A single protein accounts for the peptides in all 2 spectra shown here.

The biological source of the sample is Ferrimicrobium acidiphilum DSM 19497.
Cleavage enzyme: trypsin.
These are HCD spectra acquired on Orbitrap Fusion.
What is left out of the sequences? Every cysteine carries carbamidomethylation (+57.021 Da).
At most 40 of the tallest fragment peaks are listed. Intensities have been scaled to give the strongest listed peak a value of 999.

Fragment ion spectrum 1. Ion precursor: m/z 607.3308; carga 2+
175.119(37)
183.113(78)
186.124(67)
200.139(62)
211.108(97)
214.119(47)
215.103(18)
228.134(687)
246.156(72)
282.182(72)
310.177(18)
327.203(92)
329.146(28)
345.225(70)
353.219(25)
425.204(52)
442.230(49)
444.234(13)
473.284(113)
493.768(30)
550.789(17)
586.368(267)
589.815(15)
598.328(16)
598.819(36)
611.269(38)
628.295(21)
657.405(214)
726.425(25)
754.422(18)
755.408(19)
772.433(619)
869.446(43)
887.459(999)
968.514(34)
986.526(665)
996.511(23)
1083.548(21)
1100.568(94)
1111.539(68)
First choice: LNVDN(deam)ALQVAR - 0.99
Explained peaks: y1 175.12, NV-CO internal 186.12, a2 200.14, b2-NH3 211.11, NV internal 214.12, VD internal 215.10, b2 228.13, y2 246.16, b3-NH3 310.18, b3 327.20, NVD internal 329.15, y3 345.23, b4-NH3 425.20, b4 442.23, y8^2 444.23, y4 473.28, y9^2 493.77, y10^2 550.79, y5 586.37, precursor-H2O^2 598.33, precursor-NH3^2 598.82, b6-NH3 611.27, b6 628.30, y6 657.41, y7-NH3 755.41, y7 772.43, y8 887.46, b9 968.51, y9 986.53, y10-NH3 1083.55, y10 1100.57

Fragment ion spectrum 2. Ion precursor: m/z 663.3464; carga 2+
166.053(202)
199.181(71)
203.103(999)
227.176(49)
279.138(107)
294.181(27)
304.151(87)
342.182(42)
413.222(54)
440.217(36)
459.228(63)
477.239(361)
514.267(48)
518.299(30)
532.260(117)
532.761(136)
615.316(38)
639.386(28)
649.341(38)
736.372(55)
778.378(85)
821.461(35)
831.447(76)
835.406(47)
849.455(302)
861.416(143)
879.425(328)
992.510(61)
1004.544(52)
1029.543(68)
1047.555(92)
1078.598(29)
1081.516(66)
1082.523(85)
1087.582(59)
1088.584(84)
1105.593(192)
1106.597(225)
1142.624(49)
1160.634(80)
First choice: KFEIMSIPTLM(ox) - 0.99
Explained peaks: y1 166.05, y2 279.14, y4-H2O 459.23, y4 477.24, b4 518.30, b5 649.34, b6 736.37, a7 821.46, b7-H2O 831.45, b7 849.46, b9-H2O 1029.54, b9 1047.56, b10-H2O 1142.62, b10 1160.63

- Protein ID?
  Thioredoxin (trxA2, A0A0D8FT52).

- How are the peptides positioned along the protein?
  LNVDNALQVAR (59-69), KFEIMSIPTLM (70-80).

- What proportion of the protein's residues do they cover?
  Residues covered: 22; residues in the protein: 110; coverage: 20%.